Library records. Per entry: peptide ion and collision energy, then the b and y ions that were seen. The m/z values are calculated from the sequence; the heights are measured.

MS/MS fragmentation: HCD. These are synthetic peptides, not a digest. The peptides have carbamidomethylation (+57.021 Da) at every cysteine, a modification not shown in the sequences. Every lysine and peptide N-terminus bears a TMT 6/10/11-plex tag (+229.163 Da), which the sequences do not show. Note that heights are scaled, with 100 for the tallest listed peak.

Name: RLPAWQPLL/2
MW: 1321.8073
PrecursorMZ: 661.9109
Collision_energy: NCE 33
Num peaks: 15
245.186 10 y2+
334.226 2 b4++
342.239 46 y3+
386.271 6 b1+
427.266 9 b5++
470.297 2 y4+
491.295 100 b6++
499.355 5 b2+
539.822 44 b7++
596.364 51 b8++
667.445 4 b4+
824.466 1 y7+
853.525 9 b5+
937.551 1 y8+
981.583 33 b6+

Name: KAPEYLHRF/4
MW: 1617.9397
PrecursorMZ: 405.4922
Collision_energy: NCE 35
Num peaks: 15
230.127 11 y3++
286.669 2 y4++
294.218 14 b1++
322.187 9 y2+
329.736 79 b2++
378.263 4 b3++
442.784 100 b4++
459.246 45 y3+
524.316 13 b5++
572.330 16 y4+
587.428 1 b1+
727.438 2 b8++
735.394 5 y5+
864.436 1 y6+
884.561 1 b4+

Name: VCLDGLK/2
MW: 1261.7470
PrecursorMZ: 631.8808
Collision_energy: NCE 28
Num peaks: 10
329.239 53 b1+
376.276 28 y1+
489.269 16 b2+
489.360 3 y2+
546.381 100 y3+
602.353 10 b3+
661.408 17 y4+
717.380 59 b4+
887.486 7 b6+
934.523 20 y6+

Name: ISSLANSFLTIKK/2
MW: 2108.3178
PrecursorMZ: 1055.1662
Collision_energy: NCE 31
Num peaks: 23
343.254 50 b1+
376.276 100 y1+
430.286 45 b2+
517.318 47 b3+
630.402 89 b4+
701.440 50 b5+
733.534 91 y2+
740.469 22 y9++
815.482 43 b6+
840.527 18 y11++
846.618 26 y3+
867.532 80 b12++
884.043 46 y12++
902.514 31 b7+
1049.583 36 b8+
1060.749 38 y5+
1162.667 42 b9+
1207.818 44 y6+
1263.715 38 b10+
1294.850 32 y7+
1408.893 41 y8+
1479.930 44 y9+
1767.078 34 y12+